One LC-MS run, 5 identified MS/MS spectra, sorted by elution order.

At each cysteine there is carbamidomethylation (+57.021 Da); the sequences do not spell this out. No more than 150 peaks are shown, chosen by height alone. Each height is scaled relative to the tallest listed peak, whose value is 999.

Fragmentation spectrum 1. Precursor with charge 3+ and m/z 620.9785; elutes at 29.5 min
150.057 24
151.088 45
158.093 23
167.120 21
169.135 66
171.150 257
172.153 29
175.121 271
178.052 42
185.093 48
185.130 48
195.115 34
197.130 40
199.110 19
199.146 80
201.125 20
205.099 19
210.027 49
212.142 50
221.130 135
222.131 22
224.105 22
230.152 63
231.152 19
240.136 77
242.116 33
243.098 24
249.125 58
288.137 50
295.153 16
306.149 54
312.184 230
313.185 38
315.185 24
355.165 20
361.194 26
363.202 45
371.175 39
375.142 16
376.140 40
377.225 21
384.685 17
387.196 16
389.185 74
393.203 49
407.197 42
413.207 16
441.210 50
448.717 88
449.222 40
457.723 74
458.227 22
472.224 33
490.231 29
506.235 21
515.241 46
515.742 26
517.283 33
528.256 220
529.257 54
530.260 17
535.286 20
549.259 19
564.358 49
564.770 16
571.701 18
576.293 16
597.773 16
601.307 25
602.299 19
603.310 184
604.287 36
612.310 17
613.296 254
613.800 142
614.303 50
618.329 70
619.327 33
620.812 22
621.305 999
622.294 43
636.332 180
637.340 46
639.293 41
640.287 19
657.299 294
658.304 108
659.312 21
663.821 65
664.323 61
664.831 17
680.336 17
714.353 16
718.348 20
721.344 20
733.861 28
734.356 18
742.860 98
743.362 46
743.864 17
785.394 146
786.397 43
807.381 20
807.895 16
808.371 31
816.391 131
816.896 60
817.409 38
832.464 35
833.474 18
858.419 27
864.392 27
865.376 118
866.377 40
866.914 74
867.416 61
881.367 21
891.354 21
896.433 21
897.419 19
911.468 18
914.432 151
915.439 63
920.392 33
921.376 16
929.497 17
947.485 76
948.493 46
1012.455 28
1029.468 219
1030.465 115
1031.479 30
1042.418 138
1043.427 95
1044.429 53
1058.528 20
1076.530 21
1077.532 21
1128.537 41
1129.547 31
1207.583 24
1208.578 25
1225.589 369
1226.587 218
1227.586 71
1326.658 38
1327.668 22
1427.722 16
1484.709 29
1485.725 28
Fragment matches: y1-NH3 158.093, int(PV-CO) 169.135, y1 175.121, int(PV) 197.130, int(TP) 199.110, int(FG) 205.099, b2-H2O 212.142, int(TF-CO) 221.130, int(TF-CO) M+1 222.131, b2 230.152, int(TF) 249.125, int(TFG-H2O) 288.137, y2-NH3 295.153, int(TFG) 306.149, y2 312.184, y2 M+1 313.185, b3 377.225, y6-NH3++ 384.685, y6++ 393.203, int(TFGT) 407.197, int(TPVD) 413.207, y7-H2O++ 448.717, y7-H2O++ M+1 449.222, y7++ 457.723, y7++ M+1 458.227, y8-H2O++ 506.235, y8++ 515.241, y8++ M+1 515.742, b5-H2O 517.283, y4 528.256, y4 M+1 529.257, y4 M+2 530.260, b5 535.286, y9++ 564.770, y10-H2O++ 604.287, y10++ 613.296, y10++ M+1 613.800, y10++ M+2 614.303, b6-H2O 618.329, b6-H2O M+1 619.327, b6 636.332, b6 M+1 637.340, y5-H2O 639.293, y5 657.299, y5 M+1 658.304, y5 M+2 659.312, y11++ 663.821, y11++ M+1 664.323, y11++ M+2 664.831, y12++ 714.353, y13-H2O++ 733.861, y13-H2O++ M+1 734.356, y13++ 742.860, y13++ M+1 743.362, y13++ M+2 743.864, y6 785.394, y6 M+1 786.397, y14-H2O++ 807.381, y14++ 816.391, y14++ M+1 816.896, b8 832.464, b8 M+1 833.474, y15++ 866.914, y15++ M+1 867.416, y7-H2O 896.433, y7-NH3 897.419, y7 914.432, y7 M+1 915.439, b9 947.485, b9 M+1 948.493, y8-NH3 1012.455, y8 1029.468, y8 M+1 1030.465, b10-H2O 1058.528, b10 1076.530, b10 M+1 1077.532, y9 1128.537, y9 M+1 1129.547, y10-H2O 1207.583, y10-NH3 1208.578, y10 1225.589, y10 M+1 1226.587, y10 M+2 1227.586, y11 1326.658, y11 M+1 1327.668, y13 1484.709, y13 M+1 1485.725
ID: KTFGTTPVDEKESEHR
Estimated probability: 99%
Close rivals: -
Molecular formula: C79H125N23O29
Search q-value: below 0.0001

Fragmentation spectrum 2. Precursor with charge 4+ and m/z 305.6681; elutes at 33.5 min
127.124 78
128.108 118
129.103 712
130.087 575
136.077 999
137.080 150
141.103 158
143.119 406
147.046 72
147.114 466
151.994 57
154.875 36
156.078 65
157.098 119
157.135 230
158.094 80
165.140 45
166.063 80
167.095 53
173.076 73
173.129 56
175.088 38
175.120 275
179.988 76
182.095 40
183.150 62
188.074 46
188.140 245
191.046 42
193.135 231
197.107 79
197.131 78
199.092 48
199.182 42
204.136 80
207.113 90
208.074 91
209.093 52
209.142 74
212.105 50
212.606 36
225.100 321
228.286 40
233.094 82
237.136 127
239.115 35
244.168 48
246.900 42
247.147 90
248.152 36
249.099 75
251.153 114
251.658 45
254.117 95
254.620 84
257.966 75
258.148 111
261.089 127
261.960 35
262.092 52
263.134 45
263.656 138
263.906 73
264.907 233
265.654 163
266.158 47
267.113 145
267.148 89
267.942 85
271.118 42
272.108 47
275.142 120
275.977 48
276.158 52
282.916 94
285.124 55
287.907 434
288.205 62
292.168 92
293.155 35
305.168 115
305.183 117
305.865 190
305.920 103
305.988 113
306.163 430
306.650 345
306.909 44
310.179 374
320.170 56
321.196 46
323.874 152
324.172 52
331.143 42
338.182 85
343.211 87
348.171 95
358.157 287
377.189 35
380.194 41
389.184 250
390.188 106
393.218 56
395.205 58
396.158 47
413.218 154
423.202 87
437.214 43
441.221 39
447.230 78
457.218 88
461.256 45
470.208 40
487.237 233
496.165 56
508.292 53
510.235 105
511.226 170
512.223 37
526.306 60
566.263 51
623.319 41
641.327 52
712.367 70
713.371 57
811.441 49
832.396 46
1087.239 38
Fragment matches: y1-H2O 129.103, y1-NH3 130.087, y1 147.114, a2 157.135, y3++ 207.113, a3 244.168, y2-H2O 258.148, y4++ 263.656, y2 276.158, y10++++ 287.907, y6-NH3++ 348.171, y3-H2O 395.205, y3 413.218, b5 508.292, y4 526.306, y5-H2O 623.319, y5 641.327, y6 712.367, y6 M+1 713.371, y7 811.441
ID: ALSHVADLHEK
Estimated probability: 99%
Close rivals: -
Molecular formula: C53H86N16O17
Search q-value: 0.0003
Source protein: PX domain-containing protein (A0A8R2C8T5)

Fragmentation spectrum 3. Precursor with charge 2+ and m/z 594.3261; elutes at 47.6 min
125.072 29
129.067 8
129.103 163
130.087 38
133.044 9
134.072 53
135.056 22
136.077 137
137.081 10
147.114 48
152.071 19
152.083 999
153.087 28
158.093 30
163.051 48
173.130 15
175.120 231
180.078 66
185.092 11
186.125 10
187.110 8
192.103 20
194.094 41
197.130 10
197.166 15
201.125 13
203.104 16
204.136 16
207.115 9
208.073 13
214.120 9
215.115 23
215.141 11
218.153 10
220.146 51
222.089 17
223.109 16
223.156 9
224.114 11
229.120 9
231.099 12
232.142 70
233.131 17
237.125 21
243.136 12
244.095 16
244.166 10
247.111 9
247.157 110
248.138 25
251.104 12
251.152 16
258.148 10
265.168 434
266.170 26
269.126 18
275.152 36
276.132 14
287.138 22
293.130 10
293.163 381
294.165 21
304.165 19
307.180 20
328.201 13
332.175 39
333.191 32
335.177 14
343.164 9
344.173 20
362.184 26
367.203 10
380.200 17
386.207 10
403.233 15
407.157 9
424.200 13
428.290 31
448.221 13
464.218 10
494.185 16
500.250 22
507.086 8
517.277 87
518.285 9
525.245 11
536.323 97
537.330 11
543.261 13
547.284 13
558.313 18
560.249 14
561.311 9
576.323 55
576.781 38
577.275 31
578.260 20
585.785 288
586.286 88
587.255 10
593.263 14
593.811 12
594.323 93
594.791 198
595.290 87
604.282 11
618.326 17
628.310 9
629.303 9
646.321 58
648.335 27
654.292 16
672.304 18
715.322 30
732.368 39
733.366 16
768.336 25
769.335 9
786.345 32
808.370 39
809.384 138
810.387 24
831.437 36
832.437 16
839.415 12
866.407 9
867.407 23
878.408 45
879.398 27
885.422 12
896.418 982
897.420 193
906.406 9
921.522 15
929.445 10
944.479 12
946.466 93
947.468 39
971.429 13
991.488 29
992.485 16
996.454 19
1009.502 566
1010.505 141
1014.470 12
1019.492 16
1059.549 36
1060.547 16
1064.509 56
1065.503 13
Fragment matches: y1-NH3 158.093, y1 175.120, y2-NH3 215.115, y2 232.142, y5 547.284, prec++ 594.323, y6 618.326, y7 732.368, y7 M+1 733.366, y8 831.437, y8 M+1 832.437, y9-NH3 929.445, y9 946.466, y9 M+1 947.468, y10 1059.549, y10 M+1 1060.547
ID: KIDVNASIDGR
Estimated probability: 90%
Close rivals: -
Molecular formula: C49H86N16O18
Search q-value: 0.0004
Source protein: Myotrophin (101741544, A0A8R2AM00)

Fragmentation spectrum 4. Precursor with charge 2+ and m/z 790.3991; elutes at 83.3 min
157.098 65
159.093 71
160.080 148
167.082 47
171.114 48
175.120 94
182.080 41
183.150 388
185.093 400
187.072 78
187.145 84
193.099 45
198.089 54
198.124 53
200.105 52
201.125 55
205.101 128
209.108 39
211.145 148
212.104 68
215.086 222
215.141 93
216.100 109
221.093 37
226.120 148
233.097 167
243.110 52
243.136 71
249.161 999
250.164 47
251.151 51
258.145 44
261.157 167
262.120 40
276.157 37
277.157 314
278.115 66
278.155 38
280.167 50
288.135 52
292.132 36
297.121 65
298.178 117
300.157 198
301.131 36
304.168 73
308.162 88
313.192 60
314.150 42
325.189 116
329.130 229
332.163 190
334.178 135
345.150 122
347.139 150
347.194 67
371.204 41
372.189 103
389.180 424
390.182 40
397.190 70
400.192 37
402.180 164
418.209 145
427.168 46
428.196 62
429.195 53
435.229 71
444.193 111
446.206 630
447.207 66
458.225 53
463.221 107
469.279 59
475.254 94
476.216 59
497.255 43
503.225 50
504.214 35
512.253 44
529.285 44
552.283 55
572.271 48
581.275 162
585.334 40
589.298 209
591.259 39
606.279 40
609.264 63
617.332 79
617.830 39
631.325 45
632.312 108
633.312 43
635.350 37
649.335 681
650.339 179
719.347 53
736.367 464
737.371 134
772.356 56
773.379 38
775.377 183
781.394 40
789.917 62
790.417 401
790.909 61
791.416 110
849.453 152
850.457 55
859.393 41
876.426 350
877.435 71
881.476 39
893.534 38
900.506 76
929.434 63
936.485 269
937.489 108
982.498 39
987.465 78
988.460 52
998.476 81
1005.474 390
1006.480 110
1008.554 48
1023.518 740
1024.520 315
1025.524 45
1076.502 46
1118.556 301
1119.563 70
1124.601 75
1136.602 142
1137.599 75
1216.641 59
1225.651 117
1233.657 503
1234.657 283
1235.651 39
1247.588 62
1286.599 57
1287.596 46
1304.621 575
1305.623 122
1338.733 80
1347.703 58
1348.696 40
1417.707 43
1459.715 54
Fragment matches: a2 205.101, b2-H2O 215.086, b2 233.097, y2 261.157, int(PIS-H2O) 280.167, int(PIS) 298.178, int(NPI) 325.189, b3-H2O 329.130, b3 347.139, y3-H2O 371.204, y3-NH3 372.189, b4-NH3 427.168, b4 444.193, int(SPYQ) 476.216, int(PYQN) 503.225, y4 552.283, y11++ 617.332, y11++ M+1 617.830, y5-NH3 632.312, y5-NH3 M+1 633.312, y5 649.335, y5 M+1 650.339, y6-NH3 719.347, y6 736.367, y6 M+1 737.371, prec-H2O++ 781.394, y7 849.453, y7 M+1 850.457, y8 936.485, y8 M+1 937.489, y9 1023.518, y9 M+1 1024.520, y9 M+2 1025.524, y10 1136.602, y10 M+1 1137.599, y11 1233.657, y11 M+1 1234.657, y11 M+2 1235.651, y12 1347.703, y12 M+1 1348.696
ID: MTNPISSLSPYQNK
Estimated probability: 99%
Close rivals: -
Molecular formula: C68H110N18O23S
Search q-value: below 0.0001
Source protein: Replication protein A subunit (BmRPA1, Q5TLD3)

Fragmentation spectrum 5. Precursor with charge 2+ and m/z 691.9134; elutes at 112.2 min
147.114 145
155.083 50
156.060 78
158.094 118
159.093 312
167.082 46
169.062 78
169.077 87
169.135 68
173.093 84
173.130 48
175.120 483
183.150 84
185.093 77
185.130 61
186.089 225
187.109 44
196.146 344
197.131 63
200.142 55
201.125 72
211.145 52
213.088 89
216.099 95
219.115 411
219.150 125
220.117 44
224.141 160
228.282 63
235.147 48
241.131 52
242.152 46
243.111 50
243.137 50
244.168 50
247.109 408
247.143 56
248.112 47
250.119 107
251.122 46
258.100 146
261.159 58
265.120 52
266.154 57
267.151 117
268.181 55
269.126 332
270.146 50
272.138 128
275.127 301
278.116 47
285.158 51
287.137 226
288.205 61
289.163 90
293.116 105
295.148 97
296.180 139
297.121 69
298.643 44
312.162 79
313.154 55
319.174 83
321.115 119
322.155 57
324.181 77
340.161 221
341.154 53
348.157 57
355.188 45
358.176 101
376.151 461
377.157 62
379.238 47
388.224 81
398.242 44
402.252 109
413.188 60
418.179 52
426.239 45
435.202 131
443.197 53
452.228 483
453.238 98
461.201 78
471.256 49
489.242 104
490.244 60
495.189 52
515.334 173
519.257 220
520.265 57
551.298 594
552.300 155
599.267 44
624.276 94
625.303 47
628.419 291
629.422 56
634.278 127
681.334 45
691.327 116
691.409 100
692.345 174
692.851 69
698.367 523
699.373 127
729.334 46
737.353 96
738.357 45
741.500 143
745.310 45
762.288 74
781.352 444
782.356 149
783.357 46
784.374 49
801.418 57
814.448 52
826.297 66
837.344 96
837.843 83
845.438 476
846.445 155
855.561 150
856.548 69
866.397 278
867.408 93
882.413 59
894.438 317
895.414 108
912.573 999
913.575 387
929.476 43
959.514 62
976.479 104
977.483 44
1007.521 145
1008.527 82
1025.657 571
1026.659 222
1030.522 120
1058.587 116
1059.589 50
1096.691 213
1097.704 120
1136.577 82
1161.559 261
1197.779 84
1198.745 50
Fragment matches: a2 158.094, b2-NH3 169.062, y1 175.120, b2 186.089, int(ALG) 242.152, b3-H2O 269.126, int(LGN) 285.158, b3 287.137, y2 288.205, b4-H2O 340.161, b4 358.176, int(LGNI) 398.242, y3 402.252, b5 471.256, y4 515.334, b7-NH3 625.303, y5 628.419, y5 M+1 629.422, y6 741.500, y8 912.573, y8 M+1 913.575, y9 1025.657, y9 M+1 1026.659, y10 1096.691, y10 M+1 1097.704
ID: ANTALGNILLNLR
Estimated probability: 99%
Close rivals: -
Molecular formula: C60H107N19O18
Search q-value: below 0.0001
Source protein: RanBD1 domain-containing protein (A0A8R2C717)
Further peaks fit a co-eluting peptide: HHWYLEPSM(ox)YESDVMFFVYNR [z=4] - b2 275.127, y2 289.163, y3 452.228, y4 551.298, b4 624.276, y5 698.367, b5 737.353, y6 845.438, b6 866.397, y7 976.479

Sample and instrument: The biological material was derived from Bombyx mori. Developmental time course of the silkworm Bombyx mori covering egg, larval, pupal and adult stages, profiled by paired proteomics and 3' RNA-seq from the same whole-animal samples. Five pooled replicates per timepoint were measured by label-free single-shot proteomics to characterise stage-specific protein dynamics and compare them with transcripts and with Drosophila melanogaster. Sample details: material: whole animal; time: egg, freshly laid (white); stage: egg. Digestion enzyme: trypsin. Tandem mass spectra were obtained on Orbitrap Exploris 480 by means of HCD fragmentation.